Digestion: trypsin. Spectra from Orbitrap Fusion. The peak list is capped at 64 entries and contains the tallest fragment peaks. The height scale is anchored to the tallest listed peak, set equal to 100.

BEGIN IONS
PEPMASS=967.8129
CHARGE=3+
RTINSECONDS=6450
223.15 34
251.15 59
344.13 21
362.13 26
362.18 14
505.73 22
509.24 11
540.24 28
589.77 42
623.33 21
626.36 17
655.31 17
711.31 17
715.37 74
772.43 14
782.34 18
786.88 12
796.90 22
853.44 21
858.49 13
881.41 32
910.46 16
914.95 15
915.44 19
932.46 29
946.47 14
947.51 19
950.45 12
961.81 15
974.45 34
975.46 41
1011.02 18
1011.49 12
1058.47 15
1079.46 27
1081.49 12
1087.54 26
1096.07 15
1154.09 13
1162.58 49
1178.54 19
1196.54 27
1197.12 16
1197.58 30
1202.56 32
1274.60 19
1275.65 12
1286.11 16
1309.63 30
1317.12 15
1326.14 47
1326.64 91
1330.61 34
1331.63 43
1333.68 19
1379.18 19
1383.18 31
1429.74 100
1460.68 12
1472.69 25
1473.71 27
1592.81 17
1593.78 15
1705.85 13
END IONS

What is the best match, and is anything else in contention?
HLEESDAVESVLYPGLPGNRDYELAK
Estimated probability: 99%

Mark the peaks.
223.15 is a2+ | 251.15 is b2+ | 362.18 is b3-H2O+ | 505.73 is b9++ | 509.24 is b4+ | 540.24 is b10-H2O++ | 589.77 is b11-H2O++ | 623.33 is y5+ | 655.31 is b12++ | 711.31 is b6+ | 715.37 is y13++ | 782.34 is b7+ | 796.90 is y14++ | 853.44 is y15++ | 881.41 is b8+ | 961.81 is precursor-H2O+++ | 1011.02 is y18++ | 1079.46 is b10-H2O+ | 1087.54 is y20-NH3++ | 1096.07 is y20++ | 1162.58 is y10+ | 1178.54 is b11-H2O+ | 1196.54 is b11+ | 1197.12 is y22++ | 1275.65 is y11+ | 1286.11 is b23++ | 1309.63 is b12+ | 1317.12 is y24-H2O++ | 1326.14 is y24++ | 1326.64 is y24++ M+1 | 1429.74 is y13+ | 1472.69 is b13+ | 1592.81 is y14+

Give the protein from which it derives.
Bifunctional O-acetylhomoserine aminocarboxypropyltransferase/cysteine synthase (GPL26_12895, A0A3E2VHQ2, Enterocloster citroniae), residues 302 to 327 (other genes whose proteins hold it: 1).

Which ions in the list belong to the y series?
y5, y10, y11, y13, y14, y15, y18, y20, y22 and y24.

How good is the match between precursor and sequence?
We calculate m/z 967.8137, so the error is -0.8 ppm.